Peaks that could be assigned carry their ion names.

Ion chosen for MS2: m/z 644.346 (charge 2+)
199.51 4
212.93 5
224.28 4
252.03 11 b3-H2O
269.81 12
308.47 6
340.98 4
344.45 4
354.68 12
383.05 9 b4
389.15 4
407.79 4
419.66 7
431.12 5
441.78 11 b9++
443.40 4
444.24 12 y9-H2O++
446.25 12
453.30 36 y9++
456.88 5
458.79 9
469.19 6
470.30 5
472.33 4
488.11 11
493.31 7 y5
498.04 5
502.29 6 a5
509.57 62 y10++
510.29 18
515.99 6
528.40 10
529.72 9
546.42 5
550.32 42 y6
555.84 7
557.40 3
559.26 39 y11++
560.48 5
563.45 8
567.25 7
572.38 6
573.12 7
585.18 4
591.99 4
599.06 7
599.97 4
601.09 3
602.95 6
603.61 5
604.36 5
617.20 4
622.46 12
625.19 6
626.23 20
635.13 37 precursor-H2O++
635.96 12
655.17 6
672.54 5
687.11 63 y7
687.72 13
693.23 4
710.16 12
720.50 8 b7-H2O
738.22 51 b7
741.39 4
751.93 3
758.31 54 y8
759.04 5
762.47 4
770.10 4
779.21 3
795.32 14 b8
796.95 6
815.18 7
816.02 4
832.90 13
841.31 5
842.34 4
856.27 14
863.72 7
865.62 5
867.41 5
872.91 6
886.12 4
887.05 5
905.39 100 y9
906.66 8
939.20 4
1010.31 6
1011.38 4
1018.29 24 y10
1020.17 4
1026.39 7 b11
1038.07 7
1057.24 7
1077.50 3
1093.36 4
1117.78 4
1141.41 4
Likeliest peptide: GLVIFAHGSGSSR [confident]
PTMs: none | Formula: C56H90N18O17 | Calculated monoisotopic mass: 1286.6731 Da | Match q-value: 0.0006 | Neutral mass: 1286.677 Da | Residues the ladder does not order: G1-L2, G10-S11, S12-R13

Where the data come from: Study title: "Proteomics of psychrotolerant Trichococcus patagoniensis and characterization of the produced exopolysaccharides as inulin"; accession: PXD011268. Sample species: Trichococcus patagoniensis. Sample details: strain: DSM 18806T; material: cells; treatment: growth at 0 °C; extract: French press lysate, in-gel tryptic digest; fraction: gel slice d. Digestion of the proteins employed trypsin. Fragmentation was carried out by CID, with LTQ Orbitrap as the instrument. Low-resolution MS/MS; allow 0.5 m/z on fragment masses.